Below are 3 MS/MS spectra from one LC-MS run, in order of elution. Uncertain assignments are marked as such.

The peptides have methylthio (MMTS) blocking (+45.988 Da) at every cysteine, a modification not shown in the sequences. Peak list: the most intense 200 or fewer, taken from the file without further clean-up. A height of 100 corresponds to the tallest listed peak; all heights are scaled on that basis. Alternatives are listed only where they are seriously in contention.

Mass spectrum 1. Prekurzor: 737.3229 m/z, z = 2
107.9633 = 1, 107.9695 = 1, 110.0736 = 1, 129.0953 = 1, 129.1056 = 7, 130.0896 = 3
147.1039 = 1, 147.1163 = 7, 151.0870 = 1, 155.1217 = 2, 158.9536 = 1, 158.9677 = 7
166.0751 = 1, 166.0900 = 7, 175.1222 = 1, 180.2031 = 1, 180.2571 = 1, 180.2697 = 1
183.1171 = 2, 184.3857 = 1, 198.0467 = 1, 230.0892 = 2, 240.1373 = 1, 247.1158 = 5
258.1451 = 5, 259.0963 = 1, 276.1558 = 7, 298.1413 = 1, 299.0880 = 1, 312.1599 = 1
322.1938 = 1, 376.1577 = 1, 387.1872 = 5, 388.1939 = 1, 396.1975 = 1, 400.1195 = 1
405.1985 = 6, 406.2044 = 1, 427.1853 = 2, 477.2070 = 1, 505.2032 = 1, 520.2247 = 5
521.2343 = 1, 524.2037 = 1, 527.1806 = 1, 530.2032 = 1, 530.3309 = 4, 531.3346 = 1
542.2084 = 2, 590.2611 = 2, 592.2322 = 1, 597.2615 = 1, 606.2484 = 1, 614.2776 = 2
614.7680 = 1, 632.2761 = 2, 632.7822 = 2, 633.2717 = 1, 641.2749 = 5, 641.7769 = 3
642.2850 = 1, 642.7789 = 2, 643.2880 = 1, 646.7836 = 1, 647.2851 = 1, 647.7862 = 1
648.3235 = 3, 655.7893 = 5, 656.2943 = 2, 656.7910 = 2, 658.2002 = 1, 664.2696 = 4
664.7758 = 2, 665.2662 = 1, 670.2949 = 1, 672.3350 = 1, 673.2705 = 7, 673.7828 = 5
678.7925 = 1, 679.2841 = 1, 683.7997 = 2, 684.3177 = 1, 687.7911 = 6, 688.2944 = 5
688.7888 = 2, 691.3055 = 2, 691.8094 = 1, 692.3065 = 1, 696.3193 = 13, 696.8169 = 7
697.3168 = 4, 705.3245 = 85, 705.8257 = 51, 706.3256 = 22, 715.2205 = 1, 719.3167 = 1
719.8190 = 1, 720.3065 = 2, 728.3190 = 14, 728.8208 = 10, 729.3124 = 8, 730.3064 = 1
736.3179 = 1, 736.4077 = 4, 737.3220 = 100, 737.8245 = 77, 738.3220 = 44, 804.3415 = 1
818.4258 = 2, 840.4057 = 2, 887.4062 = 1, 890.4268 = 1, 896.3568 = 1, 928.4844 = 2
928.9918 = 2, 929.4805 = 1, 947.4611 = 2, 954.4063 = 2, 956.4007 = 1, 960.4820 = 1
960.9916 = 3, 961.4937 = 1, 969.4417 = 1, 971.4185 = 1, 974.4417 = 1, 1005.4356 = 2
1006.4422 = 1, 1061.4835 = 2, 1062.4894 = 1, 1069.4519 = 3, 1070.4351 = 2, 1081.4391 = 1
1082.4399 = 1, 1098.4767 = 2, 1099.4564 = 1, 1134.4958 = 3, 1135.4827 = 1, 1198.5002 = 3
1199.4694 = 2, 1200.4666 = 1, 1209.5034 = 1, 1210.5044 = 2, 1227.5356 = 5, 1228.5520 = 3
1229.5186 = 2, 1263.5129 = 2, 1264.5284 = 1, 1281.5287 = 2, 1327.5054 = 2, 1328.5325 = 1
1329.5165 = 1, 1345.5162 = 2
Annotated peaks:
247.12 → b2
258.15 → y2-H2O
276.16 → y2
376.16 → b3
387.19 → y3-H2O
388.19 → y3-H2O+i
405.20 → y3
406.20 → y3+i
520.22 → y4
527.18 → b4
614.28 → y10^2
648.32 → y5
655.79 → y11-CH4SO^2
656.29 → y11-CH4SO^2+i
656.79 → y11-CH4SO^2+2i
664.27 → b11^2
664.78 → b11^2+i
678.79 → y11-H2O^2
679.28 → y11-NH3^2
687.79 → y11^2
688.29 → y11^2+i
705.32 → precursor-CH4SO^2
705.83 → precursor-CH4SO^2+i
706.33 → precursor-CH4SO^2+2i
728.32 → precursor-H2O^2
728.82 → precursor-H2O^2+i
737.32 → precursor^2
737.82 → precursor^2+i
738.32 → precursor^2+2i
818.43 → y7
890.43 → b8-CH4SO
947.46 → y8
954.41 → b8
1069.45 → b9
1098.48 → y9
1134.50 → b10-CH4SO
1198.50 → b10
1209.50 → y10-H2O
1210.50 → y10-NH3
1227.54 → y10
Peptide candidates:
  VM(ox)EEEGLKDEEK + a sodium ion in place of a proton (+21.982 Da) (site open) - 90%
Precursor neutral mass: 1472.631 Da

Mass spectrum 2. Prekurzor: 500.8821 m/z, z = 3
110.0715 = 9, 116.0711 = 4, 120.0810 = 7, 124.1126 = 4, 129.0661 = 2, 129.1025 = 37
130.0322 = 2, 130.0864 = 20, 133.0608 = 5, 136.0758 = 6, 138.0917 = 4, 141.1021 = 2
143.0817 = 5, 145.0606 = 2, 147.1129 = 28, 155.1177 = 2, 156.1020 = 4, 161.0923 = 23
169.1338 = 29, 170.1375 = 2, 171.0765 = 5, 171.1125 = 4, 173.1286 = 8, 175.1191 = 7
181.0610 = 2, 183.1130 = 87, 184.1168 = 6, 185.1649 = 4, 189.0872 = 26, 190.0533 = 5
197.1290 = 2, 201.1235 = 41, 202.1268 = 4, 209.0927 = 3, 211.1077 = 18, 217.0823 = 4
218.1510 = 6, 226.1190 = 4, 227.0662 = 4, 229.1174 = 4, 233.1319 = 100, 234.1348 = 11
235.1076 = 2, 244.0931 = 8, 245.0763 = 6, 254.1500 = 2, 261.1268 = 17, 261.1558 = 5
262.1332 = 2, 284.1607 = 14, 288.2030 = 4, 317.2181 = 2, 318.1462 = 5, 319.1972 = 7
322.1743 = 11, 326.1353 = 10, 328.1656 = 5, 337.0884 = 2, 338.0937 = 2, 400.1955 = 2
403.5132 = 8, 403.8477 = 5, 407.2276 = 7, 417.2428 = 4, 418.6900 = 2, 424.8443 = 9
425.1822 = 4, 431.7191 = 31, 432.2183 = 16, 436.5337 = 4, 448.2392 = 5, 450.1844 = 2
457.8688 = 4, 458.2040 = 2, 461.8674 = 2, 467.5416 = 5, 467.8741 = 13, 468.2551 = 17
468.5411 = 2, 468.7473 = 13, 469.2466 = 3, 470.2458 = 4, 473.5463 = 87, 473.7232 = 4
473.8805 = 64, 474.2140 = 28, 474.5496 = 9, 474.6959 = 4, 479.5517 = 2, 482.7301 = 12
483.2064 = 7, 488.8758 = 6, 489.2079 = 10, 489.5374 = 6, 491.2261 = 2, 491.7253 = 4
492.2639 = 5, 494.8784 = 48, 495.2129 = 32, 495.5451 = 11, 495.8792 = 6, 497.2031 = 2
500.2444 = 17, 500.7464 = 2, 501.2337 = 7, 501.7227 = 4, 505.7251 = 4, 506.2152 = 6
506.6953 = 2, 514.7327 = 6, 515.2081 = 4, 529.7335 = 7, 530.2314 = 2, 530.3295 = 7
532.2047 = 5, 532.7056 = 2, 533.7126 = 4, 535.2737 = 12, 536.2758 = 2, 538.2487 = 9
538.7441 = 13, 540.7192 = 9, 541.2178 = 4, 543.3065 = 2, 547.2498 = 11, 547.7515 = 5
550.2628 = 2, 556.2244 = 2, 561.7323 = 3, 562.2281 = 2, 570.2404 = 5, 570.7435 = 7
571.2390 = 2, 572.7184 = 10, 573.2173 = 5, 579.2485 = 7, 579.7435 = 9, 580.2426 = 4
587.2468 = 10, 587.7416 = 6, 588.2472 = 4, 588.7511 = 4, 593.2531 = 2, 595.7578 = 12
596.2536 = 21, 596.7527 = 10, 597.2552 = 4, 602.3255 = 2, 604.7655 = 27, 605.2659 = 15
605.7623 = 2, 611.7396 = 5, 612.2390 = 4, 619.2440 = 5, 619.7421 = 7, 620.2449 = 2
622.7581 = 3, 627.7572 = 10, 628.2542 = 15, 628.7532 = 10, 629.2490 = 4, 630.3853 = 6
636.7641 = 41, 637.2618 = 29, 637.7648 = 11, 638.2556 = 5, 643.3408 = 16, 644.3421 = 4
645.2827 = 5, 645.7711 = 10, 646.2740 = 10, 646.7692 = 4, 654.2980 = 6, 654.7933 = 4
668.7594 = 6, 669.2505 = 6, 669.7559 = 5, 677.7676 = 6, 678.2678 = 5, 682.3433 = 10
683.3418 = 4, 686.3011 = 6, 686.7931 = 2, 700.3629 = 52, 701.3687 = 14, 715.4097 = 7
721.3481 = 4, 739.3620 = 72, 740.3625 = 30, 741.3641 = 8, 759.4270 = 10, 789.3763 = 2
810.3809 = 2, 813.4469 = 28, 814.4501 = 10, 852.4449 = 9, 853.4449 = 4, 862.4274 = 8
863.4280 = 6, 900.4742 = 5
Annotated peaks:
129.10 → y1-H2O
130.09 → y1-NH3
147.11 → y1
201.12 → a2
202.13 → a2+i
211.11 → b2-H2O
229.12 → b2
261.16 → y2
326.14 → b3-H2O
424.84 → y10^3
425.18 → y10^3+i
457.87 → y11^3
458.20 → y11^3+i
479.55 → precursor-CH4SO^3
494.88 → precursor-H2O^3
495.21 → precursor-H2O^3+i
495.55 → precursor-H2O^3+2i
495.88 → precursor-H2O^3+3i
547.25 → y9-CH4SO^2
547.75 → y9-CH4SO^2+i
570.24 → y9-H2O^2
570.74 → y9-H2O^2+i
579.25 → y9^2
602.33 → y5
604.77 → y10-CH4SO^2
605.27 → y10-CH4SO^2+i
605.76 → y10-CH4SO^2+2i
627.76 → y10-H2O^2
628.25 → y10-NH3^2
628.75 → y10-NH3^2+i
629.25 → y10-NH3^2+2i
636.76 → y10^2
637.26 → y10^2+i
637.76 → y10^2+2i
654.30 → y11-CH4SO^2
686.30 → y11^2
715.41 → y6
Peptide candidates:
  EVDEQM(ox)LNVQNK, carrying a calcium ion in place of two protons (+37.947 Da) at an undetermined site - 75%
  something unlisted - 25%
Precursor neutral mass: 1499.624 Da

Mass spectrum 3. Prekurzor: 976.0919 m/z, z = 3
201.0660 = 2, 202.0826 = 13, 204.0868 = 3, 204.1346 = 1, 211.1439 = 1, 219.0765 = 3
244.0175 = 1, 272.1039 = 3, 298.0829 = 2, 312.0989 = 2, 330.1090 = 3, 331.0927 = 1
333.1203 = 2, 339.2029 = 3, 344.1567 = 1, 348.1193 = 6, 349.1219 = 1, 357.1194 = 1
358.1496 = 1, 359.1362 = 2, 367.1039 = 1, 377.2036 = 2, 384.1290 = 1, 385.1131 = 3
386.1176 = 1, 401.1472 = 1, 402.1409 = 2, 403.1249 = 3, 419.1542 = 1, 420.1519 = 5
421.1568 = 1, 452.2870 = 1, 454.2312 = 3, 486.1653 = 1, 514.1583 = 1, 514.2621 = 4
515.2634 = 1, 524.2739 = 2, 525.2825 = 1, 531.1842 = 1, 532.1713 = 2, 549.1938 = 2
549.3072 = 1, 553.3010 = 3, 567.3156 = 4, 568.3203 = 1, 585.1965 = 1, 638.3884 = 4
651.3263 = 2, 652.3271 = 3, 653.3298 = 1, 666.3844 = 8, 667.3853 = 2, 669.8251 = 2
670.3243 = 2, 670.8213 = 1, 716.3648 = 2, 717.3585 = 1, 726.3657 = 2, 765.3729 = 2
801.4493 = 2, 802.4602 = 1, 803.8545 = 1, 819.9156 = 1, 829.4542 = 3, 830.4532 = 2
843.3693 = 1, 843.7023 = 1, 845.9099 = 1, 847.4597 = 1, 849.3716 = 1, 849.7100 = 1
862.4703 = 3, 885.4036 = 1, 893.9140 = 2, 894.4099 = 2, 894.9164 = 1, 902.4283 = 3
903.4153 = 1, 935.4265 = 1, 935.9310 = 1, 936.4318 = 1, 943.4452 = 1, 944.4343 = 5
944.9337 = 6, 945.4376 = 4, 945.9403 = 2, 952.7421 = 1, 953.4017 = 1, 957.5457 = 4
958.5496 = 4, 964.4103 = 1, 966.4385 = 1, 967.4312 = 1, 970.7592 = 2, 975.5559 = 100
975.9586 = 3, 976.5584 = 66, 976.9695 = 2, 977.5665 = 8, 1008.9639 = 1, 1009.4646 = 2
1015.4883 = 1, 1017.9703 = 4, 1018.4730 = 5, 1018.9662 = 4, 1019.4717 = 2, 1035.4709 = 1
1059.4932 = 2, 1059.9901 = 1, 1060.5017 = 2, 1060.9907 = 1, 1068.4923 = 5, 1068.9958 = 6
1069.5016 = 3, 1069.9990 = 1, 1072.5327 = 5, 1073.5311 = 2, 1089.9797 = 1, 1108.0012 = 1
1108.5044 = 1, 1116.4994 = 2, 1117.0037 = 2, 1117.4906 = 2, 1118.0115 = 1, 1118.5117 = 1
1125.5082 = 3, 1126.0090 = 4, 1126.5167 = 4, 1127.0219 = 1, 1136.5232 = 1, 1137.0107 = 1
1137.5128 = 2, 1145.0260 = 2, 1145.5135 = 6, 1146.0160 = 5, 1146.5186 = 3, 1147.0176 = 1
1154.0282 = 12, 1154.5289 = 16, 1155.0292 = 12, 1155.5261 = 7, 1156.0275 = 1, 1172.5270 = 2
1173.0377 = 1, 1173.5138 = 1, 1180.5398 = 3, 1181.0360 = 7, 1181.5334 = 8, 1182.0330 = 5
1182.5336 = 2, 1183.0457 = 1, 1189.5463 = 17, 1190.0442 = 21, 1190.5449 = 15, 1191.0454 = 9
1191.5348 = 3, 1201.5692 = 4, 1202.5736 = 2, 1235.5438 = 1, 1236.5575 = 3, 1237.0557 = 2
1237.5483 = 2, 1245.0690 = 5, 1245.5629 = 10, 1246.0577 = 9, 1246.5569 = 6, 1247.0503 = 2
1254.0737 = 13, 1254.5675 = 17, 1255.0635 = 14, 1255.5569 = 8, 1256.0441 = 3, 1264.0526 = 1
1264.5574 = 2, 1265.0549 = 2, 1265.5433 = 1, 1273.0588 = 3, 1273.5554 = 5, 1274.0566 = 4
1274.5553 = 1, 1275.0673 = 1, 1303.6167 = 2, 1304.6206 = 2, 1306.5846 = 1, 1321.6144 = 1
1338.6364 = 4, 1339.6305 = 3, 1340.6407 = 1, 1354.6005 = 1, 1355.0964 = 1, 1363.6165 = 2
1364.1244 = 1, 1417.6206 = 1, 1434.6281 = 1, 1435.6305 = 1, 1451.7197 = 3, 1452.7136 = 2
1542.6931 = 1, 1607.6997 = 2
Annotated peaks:
202.08 → b2
330.11 → int. W(diox)E-H2O
333.12 → int. NW(diox)
344.16 → int. AGNT
348.12 → int. W(diox)E
349.12 → int. W(diox)E+i
377.20 → y3
401.15 → int. W(diox)EA-H2O
402.14 → b3-H2O
403.12 → b3-NH3
419.15 → int. W(diox)EA
420.15 → b3
421.16 → b3+i
514.26 → y4
515.26 → y4+i
531.18 → b4-H2O
532.17 → b4-NH3
549.19 → b4
651.33 → y5
669.83 → y11^2
670.32 → y11^2+i
670.82 → y11^2+2i
717.36 → y12-H2O^2
726.37 → y12^2
765.37 → y6
885.40 → y7-NH3
893.91 → y15^2
894.41 → y15^2+i
894.92 → y15^2+2i
902.43 → y7
935.43 → y16-H2O^2
935.93 → y16-H2O^2+i
936.43 → y16-H2O^2+2i
944.43 → y16^2
944.93 → y16^2+i
945.44 → y16^2+2i
945.94 → y16^2+3i
1008.96 → y17-H2O^2
1009.46 → y17-NH3^2
1017.97 → y17^2
1018.47 → y17^2+i
1018.97 → y17^2+2i
1019.47 → y17^2+3i
1059.49 → y18-H2O^2
1059.99 → y18-H2O^2+i
1068.49 → y18^2
1069.00 → y18^2+i
1069.50 → y18^2+2i
1070.00 → y18^2+3i
1072.53 → y9
1073.53 → y9+i
1116.50 → y19-H2O^2
1117.00 → y19-H2O^2+i
1125.51 → y19^2
1126.01 → y19^2+i
1126.52 → y19^2+2i
1127.02 → y19^2+3i
1145.03 → y20-H2O^2
1145.51 → y20-NH3^2
1146.02 → y20-NH3^2+i
1146.52 → y20-NH3^2+2i
1147.02 → y20-NH3^2+3i
1154.03 → y20^2
1154.53 → y20^2+i
1155.03 → y20^2+2i
1155.53 → y20^2+3i
1180.54 → y21-H2O^2
1181.04 → y21-NH3^2
1181.53 → y21-NH3^2+i
1182.03 → y21-NH3^2+2i
1182.53 → y21-NH3^2+3i
1189.55 → y21^2
1190.04 → y21^2+i
1190.54 → y21^2+2i
1191.05 → y21^2+3i
1201.57 → y10
1202.57 → y10+i
1245.07 → y22-H2O^2
1245.56 → y22-NH3^2
1246.06 → y22-NH3^2+i
1246.56 → y22-NH3^2+2i
1247.05 → y22-NH3^2+3i
1254.07 → y22^2
1254.57 → y22^2+i
1255.06 → y22^2+2i
1255.56 → y22^2+3i
1321.61 → y11-NH3
1338.64 → y11
1339.63 → y11+i
1340.64 → y11+2i
1354.60 → y23-NH3^2
1355.10 → y23-NH3^2+i
1451.72 → y12
1452.71 → y12+i
Peptide candidates:
  SNW(diox)EAGNTFTCSVLHEGLHNHHTEK - 90%
Cleavages seen: 18 of 24; Precursor neutral mass: 2925.254 Da

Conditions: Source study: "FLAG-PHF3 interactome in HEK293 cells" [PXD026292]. Species sampled: Homo sapiens. Experimental condition: strain: HEK293T; material: cells (anti-FLAG immunoprecipitate); treatment: empty vector control; time: 48 h after transfection; extract: glycine eluate, trypsin digest. Proteins were proteolysed with trypsin. Fragment spectra were generated by HCD and measured on Q Exactive.